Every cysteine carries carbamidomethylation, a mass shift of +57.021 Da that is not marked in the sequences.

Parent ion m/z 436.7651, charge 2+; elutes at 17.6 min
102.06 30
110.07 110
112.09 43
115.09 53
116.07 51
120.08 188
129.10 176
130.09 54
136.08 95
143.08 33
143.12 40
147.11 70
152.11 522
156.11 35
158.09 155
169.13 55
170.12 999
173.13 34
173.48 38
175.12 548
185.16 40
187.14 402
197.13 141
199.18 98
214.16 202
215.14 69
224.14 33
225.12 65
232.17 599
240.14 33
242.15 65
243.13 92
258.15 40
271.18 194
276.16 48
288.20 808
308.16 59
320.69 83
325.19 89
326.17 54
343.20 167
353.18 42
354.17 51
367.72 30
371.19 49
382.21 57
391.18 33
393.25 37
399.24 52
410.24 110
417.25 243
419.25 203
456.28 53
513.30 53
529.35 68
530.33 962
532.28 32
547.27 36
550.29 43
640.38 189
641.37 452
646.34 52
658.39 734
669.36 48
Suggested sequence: LTELQLR
Match probability: 60%
Explained peaks:
Imm-E 102.06
Imm-R-NH3 112.09
y(1)-NH3 158.09
y(1) 175.12
a(2) 187.14
b(2)-H2O 197.13
b(2) 215.14
y(2)-NH3 271.18
y(2) 288.20
y(5)-H2O++ 320.69
b(3)-H2O 326.17
ELQ-H2O internal 353.18
ELQ internal 371.19
y(3)-NH3 399.24
y(4) 529.35
y(5)-H2O 640.38
y(5)-NH3 641.37
y(5) 658.39

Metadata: The sample was sourced from Mus musculus. Proteolysis: trypsin. Precursors were fragmented using HCD; instrument: Q Exactive Plus.